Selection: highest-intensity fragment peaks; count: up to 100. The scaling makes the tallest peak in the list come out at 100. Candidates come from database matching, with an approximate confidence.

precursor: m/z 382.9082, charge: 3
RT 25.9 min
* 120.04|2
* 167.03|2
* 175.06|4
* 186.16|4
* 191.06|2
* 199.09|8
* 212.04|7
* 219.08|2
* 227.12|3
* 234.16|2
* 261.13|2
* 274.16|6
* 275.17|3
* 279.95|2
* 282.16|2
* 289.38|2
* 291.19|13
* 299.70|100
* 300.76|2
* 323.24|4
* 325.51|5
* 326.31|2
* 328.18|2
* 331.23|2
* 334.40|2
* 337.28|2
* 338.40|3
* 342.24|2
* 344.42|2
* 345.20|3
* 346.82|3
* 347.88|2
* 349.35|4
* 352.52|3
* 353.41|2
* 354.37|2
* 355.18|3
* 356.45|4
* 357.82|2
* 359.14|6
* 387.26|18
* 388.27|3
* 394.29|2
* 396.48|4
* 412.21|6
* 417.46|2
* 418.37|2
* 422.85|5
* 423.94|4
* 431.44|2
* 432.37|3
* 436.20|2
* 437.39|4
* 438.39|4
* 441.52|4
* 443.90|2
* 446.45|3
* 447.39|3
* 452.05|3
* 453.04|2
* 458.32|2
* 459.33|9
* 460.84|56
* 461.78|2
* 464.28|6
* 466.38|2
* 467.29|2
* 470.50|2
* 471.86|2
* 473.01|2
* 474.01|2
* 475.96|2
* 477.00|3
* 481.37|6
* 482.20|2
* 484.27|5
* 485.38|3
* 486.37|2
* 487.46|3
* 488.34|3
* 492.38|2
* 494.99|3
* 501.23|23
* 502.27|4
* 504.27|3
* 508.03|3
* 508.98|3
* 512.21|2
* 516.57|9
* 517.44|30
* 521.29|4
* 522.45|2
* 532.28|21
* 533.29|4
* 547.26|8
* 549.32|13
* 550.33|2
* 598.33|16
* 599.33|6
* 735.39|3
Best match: LLKH(+57.02)PNIVR (prob. 45%); alternatively LLK(+57.02)HPNIVR (prob. 25%)
Precursor neutral mass: 1145.703 Da
Matched peaks for the first candidate:
ion	m/z
y1	175.06
b2	227.12
y2	274.16
y5++	299.70
b3	355.18
y3	387.26
y3 13C	388.27
y7++	460.84
y4	501.23
y4 13C	502.27
y8++	517.44
b4-NH3	532.28
b4-NH3 13C	533.29
b4	549.32
b4 13C	550.33
y5	598.33
y5 13C	599.33

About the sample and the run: Organisms in this study: Mus musculus and Rattus norvegicus. Recorded for this sample: material: brain membrane fraction; treatment: affinity purification with anti-GBRA1; method: Orbitrap Elite, CID top10. Digest: trypsin. Expect fragment mass errors of up to 0.5 m/z.